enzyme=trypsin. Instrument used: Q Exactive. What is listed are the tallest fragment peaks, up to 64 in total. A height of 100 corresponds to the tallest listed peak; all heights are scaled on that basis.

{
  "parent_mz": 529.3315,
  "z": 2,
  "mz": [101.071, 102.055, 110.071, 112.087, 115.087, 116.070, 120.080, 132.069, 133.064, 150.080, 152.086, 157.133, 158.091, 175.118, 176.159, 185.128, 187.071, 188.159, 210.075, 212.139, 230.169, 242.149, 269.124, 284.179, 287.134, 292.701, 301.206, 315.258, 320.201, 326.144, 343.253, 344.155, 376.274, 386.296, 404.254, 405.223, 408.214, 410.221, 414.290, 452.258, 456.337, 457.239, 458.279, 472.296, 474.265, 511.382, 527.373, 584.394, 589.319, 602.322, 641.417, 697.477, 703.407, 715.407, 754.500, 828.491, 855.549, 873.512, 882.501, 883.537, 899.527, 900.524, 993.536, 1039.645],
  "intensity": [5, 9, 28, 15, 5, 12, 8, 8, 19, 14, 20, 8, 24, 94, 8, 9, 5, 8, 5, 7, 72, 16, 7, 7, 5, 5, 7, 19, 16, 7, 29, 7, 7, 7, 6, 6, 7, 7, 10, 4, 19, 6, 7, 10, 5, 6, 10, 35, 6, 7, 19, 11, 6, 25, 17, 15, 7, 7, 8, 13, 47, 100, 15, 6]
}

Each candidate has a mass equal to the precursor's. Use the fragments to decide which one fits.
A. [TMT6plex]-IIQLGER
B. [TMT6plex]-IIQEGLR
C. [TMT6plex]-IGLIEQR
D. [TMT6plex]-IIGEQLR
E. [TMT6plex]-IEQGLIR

(A)

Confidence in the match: 99%
Fragment matches:
101.071 immonium Q
102.055 immonium E
112.087 immonium R-NH3
158.091 y1-NH3
175.118 y1
230.169 intact tag
287.134 y2-NH3
315.258 a1
343.253 b1
344.155 y3-NH3
456.337 b2
457.239 y4-NH3
474.265 y4
584.394 b3
602.322 y5
697.477 b4
715.407 y6
754.500 b5
855.549 a6
883.537 b6